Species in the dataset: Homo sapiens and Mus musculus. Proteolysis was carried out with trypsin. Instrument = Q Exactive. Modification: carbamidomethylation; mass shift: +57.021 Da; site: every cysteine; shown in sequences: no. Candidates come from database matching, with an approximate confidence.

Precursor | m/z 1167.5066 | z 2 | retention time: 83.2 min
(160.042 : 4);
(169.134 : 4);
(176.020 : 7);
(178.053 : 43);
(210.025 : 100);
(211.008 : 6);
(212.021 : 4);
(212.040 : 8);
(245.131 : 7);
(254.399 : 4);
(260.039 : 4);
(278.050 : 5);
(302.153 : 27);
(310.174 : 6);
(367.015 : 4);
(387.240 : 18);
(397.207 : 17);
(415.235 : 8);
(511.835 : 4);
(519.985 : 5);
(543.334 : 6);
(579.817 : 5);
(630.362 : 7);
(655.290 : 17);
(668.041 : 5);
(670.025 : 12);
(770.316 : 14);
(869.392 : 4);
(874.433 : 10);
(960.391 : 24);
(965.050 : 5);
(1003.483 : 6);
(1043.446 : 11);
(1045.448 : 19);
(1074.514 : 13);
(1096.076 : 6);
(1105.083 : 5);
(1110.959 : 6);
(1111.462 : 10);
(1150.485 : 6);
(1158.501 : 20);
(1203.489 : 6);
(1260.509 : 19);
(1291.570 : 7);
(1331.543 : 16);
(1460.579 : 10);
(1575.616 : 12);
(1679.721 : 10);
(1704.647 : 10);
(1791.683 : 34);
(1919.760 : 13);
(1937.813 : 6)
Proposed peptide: LMGIKSEDEAGCSSVDEESYK
Reliability: 99%
Modified residues: only the fixed ones; Formula: C95H152N24O40S2; Theoretical neutral mass: 2333.0039 Da; Precursor error: -2.3 ppm; Share of listed intensity explained: 62%; Backbone bonds with an ion: 17 of 20; Observed mass: 2332.999 Da; Order taken from the database: Y20-K21
Ions assigned:
- 1791.683: y16
- 302.153: b3
- 960.391: y17++
- 1158.501: parent-H2O++
- 1045.448: y19++
- 1260.509: y11
- 387.240: a4
- 655.290: y5
- 397.207: y3
- 1331.543: y12
- 770.316: y6
- 1074.514: b10
- 1919.760: y17
- 1575.616: y14
- 1043.446: y9
- 1679.721: b16
- 1704.647: y15
- 1460.579: y13
- 874.433: b8
- 1111.462: y20++ iso1
- 415.235: b4
- 245.131: b2
- 630.362: b6
- 1291.570: b12
- 1110.959: y20++
- 1203.489: y10
- 1003.483: b9
- 543.334: b5
- 1937.813: b18
- 310.174: y2
- 869.392: y7